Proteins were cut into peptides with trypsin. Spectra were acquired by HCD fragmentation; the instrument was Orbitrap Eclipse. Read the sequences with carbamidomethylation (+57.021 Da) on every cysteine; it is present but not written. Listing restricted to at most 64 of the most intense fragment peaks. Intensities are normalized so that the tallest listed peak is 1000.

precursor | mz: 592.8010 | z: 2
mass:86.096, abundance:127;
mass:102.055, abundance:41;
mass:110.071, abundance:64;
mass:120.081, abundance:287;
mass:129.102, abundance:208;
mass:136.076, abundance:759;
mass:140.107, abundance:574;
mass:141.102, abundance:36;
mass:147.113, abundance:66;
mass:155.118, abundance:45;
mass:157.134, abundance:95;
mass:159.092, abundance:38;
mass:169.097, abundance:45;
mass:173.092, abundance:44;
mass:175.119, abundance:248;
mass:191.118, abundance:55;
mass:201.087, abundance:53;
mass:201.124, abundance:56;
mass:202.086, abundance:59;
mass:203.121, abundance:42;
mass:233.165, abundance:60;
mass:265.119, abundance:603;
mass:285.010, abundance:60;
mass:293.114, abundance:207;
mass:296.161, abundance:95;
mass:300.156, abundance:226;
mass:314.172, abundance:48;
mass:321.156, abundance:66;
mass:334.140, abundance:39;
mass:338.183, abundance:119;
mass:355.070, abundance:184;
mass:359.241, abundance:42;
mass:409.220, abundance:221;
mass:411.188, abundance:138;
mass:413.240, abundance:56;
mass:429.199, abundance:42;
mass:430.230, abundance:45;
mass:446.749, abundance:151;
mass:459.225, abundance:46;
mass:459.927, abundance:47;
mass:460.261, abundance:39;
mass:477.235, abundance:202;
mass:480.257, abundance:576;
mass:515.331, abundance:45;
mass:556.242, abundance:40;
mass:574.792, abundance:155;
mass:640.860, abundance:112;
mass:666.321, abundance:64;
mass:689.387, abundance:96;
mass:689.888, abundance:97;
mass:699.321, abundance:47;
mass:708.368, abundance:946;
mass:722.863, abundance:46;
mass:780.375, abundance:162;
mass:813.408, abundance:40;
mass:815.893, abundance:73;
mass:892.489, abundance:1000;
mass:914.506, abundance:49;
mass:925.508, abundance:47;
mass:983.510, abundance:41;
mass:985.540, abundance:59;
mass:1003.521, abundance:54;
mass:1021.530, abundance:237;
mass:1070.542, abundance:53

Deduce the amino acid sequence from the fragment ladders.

For precursor m/z 592.8010 and charge 2+: neutral mass 1183.587 Da.

y series, read from the C-terminus, beginning at water plus a proton (19.018):
y1 175.119: +156.101 = R
y2 338.183: +163.064 = Y
y3 409.220: +71.037 = A
y4 480.257: +71.037 = A
y6 708.368: +228.111 = a gap that fits D + L/I, or E + V, or M + P (order open)
y 892.489: +184.121 = a gap that fits A + L/I (order open)
y 1021.530: +129.041 = E
What is left from the last y ion to MH+: 163.06 = Y

Start at 1.007 (a proton) and follow the b series from the N-terminus:
b2 293.114: +292.107 = a gap that fits E + Y (order open)
b 477.235: +184.121 = a gap that fits A + L/I (order open)

Together the steps give YE[184.121][228.111]AAYR, with each open stretch written as its mass.

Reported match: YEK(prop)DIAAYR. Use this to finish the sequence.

The gap of 184.121 is K(prop), calculated 184.121.
The gap of 228.111 is DI, calculated 228.111.
Whole peptide: calculated 1183.587 Da, measured 1183.587.

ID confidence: highly likely, 90%
Peak annotations:
- 175.12: y1 +R
- 338.18: y2 +Y
- 409.22: y3 +A
- 480.26: y4 +A
- 708.37: y6 +DI
- 892.49: y7 +K(prop)
- 446.75: y7²⁺
- 1021.53: y8 +E
- 293.11: b2 +YE
- 477.24: b3 +K(prop)
- 321.16: y2-NH3
- 1003.52: y8-H2O
- 459.23: b3-H2O
- 265.12: a2
- 296.16: internal-EK(prop)-H2O
- 300.16: internal-K(prop)D
- 314.17: internal-EK(prop)
- 411.19: internal-EK(prop)D-H2O
- 413.24: internal-K(prop)DI
- 429.20: internal-EK(prop)D
- 86.10: imm(L/I)
- 102.06: imm(E)
- 136.08: imm(Y)